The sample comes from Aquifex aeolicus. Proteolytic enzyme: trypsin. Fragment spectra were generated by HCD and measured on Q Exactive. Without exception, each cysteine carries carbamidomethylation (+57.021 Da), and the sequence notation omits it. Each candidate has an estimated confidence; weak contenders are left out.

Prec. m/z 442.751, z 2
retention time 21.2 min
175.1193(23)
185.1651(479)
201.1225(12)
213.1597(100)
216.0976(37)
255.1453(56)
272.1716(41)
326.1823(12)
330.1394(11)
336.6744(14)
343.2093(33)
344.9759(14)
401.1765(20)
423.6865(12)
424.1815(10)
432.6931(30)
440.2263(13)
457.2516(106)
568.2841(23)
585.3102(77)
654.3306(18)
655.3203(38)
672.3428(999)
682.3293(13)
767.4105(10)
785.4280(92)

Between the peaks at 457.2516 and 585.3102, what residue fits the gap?
Gap of 128.0586 observed, consistent with residue mass 128.0586 for glutamine (Q).

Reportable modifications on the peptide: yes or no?
None.

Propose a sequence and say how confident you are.
VISQNAPR - 99%

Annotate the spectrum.
175.1193 [y1], 272.1716 [y2], 343.2093 [y3], 457.2516 [y4], 585.3102 [y5], 672.3428 [y6], 336.6744 [y6 2+], 785.4280 [y7], 213.1597 [b2], 255.1453 [y2-NH3], 326.1823 [y3-NH3], 440.2263 [y4-NH3], 568.2841 [y5-NH3], 654.3306 [y6-H2O], 655.3203 [y6-NH3], 767.4105 [y7-H2O], 185.1651 [a2], 201.1225 [IS internal], 216.0976 [SQ internal], 330.1394 [SQN internal], 401.1765 [SQNA internal]

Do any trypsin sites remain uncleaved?
Zero.

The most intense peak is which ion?
m/z 672.3428 is due to y6, that is, the last 6 residues (SQNAPR), charge 1+.

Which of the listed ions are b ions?
b2.